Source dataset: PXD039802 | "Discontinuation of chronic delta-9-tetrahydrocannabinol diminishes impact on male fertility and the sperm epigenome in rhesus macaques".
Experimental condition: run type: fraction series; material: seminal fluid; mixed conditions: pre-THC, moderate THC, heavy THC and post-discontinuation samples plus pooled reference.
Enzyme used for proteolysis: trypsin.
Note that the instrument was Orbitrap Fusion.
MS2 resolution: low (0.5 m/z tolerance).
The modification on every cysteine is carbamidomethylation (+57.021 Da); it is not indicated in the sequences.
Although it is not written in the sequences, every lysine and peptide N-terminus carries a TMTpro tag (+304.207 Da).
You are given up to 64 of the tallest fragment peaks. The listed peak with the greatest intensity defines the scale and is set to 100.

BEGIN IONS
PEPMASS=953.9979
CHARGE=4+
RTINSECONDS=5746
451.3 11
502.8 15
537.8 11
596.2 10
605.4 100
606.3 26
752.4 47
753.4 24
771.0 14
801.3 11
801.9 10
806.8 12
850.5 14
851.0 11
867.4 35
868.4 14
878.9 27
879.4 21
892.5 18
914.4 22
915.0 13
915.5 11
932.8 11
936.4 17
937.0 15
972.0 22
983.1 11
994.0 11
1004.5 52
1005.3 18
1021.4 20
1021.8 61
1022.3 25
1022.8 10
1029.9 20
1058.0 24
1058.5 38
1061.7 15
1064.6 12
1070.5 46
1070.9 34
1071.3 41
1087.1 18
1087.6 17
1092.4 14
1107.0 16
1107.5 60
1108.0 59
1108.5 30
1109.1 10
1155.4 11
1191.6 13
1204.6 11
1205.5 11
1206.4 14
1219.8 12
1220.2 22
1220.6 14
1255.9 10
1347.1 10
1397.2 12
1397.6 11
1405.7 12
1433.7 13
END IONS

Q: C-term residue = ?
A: Lysine, written K.

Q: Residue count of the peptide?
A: It has 30 residues.

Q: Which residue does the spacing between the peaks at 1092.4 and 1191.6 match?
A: gap=99.2; residue=valine (V); residue mass=99.1

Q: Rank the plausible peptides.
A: LESEETVVLEAHDANGDVPVTVTVHDFPGK (0.99)

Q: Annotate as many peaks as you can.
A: y3 605.4 | b18++ 1107.5 | y6 1004.5 | y4 752.4 | b27+++ 1070.5 | y5 867.4 | b13++ 878.9 | y4 isotope 753.4 | b14++ 914.4 | b15++ 972.0 | b26+++ 1021.4 | y6 isotope 1005.3 | b5 892.5 | y15++ 936.4 | y6++ 502.8 | y5 isotope 868.4 | y5-NH3 or y13++ 850.5 | b7 1092.4 | b8 1191.6 | b10 1433.7 | b19++ or y19++ 1155.4 | b20++ 1205.5 | y16++ 994.0 | y1 451.3 | y8 1204.6 | b21++ 1255.9